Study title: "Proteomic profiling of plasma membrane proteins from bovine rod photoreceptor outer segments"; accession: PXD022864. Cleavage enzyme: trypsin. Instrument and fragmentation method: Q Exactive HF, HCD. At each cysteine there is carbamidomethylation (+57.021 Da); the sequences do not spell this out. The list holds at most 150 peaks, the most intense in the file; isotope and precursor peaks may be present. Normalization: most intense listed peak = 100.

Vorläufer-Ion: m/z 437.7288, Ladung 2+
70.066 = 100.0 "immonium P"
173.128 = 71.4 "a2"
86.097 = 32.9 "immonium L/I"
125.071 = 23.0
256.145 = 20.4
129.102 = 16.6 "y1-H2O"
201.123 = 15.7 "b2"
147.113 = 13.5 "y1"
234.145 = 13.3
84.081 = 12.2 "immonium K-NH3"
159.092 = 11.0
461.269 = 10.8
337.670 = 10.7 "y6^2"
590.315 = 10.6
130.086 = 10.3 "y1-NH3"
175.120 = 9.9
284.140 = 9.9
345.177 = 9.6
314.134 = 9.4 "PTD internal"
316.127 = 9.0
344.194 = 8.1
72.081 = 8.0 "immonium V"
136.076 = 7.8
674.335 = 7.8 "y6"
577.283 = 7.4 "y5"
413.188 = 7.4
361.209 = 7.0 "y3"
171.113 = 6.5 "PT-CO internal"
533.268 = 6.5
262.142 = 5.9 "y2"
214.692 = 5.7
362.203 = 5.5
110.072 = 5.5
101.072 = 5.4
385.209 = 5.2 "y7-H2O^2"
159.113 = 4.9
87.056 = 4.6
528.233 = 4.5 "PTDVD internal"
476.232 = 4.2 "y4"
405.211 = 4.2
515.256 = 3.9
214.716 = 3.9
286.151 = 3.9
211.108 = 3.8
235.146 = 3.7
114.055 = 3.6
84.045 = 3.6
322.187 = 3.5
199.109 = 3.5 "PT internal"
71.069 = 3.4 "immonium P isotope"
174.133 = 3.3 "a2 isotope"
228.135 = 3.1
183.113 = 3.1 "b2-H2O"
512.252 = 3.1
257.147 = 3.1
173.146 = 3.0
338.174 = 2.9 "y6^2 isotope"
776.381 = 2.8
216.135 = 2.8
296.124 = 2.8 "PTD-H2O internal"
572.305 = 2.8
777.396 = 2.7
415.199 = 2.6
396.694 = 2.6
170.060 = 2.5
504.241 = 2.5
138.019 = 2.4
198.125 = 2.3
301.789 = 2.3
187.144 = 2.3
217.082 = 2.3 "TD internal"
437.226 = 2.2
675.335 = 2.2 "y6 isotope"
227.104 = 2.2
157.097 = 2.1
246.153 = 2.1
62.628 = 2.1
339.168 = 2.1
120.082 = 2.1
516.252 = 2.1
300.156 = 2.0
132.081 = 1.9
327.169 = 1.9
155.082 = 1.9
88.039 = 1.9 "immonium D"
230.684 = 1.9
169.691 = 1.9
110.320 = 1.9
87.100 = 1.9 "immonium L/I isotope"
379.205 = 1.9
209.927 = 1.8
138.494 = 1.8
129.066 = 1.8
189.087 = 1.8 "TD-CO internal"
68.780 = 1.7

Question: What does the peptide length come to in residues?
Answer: 8 amino acid residues.

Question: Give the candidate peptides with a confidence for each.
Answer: SLPTDVDK
Estimated confidence: 95%
Another precursor seems to contribute: PWEVQSK, 2+, precursor 437.23. Ions: 234.145 (y2); 284.140 (b2); 362.203 (y3); 461.269 (y4); 512.252 (b4); 590.315 (y5)